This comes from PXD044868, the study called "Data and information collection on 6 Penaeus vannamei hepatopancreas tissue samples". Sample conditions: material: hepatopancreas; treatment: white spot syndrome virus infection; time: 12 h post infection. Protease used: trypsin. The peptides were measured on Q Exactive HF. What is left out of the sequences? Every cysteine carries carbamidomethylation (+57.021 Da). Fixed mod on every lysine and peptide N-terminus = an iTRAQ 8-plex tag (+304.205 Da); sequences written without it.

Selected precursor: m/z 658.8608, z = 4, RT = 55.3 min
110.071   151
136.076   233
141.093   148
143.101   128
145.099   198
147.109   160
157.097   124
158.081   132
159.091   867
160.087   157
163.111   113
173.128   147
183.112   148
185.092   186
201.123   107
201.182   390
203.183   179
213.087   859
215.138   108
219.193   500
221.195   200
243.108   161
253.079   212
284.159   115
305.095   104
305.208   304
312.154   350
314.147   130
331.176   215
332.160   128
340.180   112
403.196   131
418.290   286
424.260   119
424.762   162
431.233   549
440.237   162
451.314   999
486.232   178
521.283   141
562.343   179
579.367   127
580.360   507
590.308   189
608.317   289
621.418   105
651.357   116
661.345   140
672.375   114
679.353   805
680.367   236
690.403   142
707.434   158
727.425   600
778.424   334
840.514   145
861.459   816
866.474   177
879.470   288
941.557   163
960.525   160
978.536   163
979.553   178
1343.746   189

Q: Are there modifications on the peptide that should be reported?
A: None to report.

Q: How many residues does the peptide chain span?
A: Residues: 19.

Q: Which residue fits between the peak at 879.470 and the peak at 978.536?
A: Observed difference: 99.066. Matching residue: valine (V). Residue mass: 99.068.

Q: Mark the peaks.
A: 284.159 internal VPS | 312.154 internal VPD | 314.147 internal PSF-H2O | 332.160 internal PSF | 403.196 internal PSFA | 451.314 y1 | 521.283 b2 | 562.343 y2-H2O | 580.360 y2 | 590.308 b3-H2O | 608.317 b3 | 651.357 a4 | 661.345 b4-H2O | 672.375 y9^2 | 679.353 b4 | 727.425 y3 | 778.424 b5 | 840.514 y4 | 861.459 b6-H2O | 879.470 b6 | 941.557 y5 | 960.525 b7-H2O | 978.536 b7 | 1343.746 y9

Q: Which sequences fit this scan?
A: SESAVTVPDVPSFATLFEK (99%)

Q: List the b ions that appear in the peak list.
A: b2, b3, b4, b5, b6 and b7.